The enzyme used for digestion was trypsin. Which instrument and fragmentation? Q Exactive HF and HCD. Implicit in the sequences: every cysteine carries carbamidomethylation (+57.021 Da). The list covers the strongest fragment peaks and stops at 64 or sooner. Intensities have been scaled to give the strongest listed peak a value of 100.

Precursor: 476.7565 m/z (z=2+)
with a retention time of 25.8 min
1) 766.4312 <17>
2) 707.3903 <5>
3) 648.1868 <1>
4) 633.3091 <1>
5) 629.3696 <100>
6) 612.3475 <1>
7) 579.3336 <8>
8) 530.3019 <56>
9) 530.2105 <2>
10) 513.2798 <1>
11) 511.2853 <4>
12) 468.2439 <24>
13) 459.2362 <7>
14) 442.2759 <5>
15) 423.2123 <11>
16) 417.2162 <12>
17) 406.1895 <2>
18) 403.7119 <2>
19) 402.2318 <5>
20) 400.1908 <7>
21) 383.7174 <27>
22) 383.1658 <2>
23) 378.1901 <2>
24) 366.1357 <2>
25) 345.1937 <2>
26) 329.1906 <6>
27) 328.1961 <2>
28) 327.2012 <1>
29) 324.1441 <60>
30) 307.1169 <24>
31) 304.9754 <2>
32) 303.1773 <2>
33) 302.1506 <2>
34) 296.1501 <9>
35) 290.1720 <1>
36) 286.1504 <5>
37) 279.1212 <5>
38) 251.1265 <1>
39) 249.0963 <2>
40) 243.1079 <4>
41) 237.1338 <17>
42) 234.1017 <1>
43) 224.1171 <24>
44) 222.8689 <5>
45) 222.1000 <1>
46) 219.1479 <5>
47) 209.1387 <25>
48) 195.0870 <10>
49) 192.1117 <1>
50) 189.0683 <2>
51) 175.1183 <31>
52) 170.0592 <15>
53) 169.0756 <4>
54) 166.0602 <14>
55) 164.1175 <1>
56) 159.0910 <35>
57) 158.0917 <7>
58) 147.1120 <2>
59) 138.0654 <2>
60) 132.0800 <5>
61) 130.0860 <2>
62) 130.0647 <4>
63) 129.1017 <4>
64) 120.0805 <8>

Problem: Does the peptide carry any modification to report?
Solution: No modification to report.

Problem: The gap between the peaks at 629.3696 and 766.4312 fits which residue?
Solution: Difference 137.0616, in line with histidine (H) (residue mass 137.0589).

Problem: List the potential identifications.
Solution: WHVINQR
Match confidence: 0.99

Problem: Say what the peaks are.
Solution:
ion	m/z
y1-NH3	158.0917
immonium W	159.0910
y1	175.1183
internal-HV-CO	209.1387
internal-HV	237.1338
internal-NQ	243.1079
y2-NH3	286.1504
a2	296.1501
y2	303.1773
b2	324.1441
internal-VIN	327.2012
y6^2	383.7174
y3-NH3	400.1908
y3	417.2162
b3	423.2123
prec-NH3^2	468.2439
y4-NH3	513.2798
y4	530.3019
y5-NH3	612.3475
y5	629.3696
b5-NH3	633.3091
y6	766.4312

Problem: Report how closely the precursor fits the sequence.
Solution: m/z calculated: 476.7592. Resulting error: -5.7 ppm.